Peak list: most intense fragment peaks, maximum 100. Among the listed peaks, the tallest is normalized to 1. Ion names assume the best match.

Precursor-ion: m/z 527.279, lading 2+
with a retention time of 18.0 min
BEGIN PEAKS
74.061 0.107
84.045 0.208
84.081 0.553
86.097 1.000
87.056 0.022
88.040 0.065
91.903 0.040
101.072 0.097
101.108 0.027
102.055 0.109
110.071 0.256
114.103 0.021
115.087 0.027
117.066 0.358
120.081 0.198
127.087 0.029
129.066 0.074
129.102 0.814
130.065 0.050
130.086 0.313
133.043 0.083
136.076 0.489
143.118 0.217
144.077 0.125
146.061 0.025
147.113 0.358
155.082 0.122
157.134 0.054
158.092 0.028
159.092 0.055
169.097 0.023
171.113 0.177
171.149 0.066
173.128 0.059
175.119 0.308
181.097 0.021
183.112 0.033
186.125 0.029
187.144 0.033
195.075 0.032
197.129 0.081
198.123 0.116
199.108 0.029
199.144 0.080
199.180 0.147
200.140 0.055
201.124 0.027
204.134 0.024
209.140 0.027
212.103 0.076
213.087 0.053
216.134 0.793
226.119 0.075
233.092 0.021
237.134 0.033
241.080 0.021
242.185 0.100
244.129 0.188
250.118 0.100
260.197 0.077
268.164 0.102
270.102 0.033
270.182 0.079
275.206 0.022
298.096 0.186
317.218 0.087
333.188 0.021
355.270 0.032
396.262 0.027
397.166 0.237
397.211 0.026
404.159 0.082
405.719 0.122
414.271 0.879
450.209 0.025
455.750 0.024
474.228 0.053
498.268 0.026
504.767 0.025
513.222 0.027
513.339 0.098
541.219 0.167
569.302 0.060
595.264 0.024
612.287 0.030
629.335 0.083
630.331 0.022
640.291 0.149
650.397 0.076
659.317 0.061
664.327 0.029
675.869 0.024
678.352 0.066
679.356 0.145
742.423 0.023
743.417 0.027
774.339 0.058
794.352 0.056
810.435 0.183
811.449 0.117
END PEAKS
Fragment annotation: {"147.113": "y1", "260.197": "y2", "317.218": "y3", "414.271": "y4", "513.339": "y5", "650.397": "y6", "810.435": "y7", "405.719": "y7^2", "244.129": "b2", "404.159": "b3", "541.219": "b4", "640.291": "b5", "129.102": "y1-18", "130.086": "y1-17", "242.185": "y2-18", "396.262": "y4-18", "226.119": "b2-18", "117.066": "a1", "216.134": "a2", "513.222": "a4", "127.087": "internal PG-28", "143.118": "internal GL-28", "155.082": "internal PG", "171.113": "internal GL", "197.129": "internal VP", "209.140": "internal HV-28", "237.134": "internal HV", "268.164": "internal PGL", "270.102": "internal C[Carbamidomethyl]H-28", "298.096": "internal C[Carbamidomethyl]H", "397.166": "internal VC[Carbamidomethyl]H", "84.081": "imm K-17", "86.097": "imm L/I", "101.108": "imm K", "110.071": "imm H", "133.043": "imm C(cam)"}
Likeliest peptide: [Carbamidomethyl]-SVC[Carbamidomethyl]HVPGLK - 0.75
Observed mass: 1052.543 Da

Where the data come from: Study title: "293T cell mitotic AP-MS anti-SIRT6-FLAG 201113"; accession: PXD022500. Organism of origin: Homo sapiens. Digestion of the proteins employed trypsin. These are HCD spectra acquired on Q Exactive HF.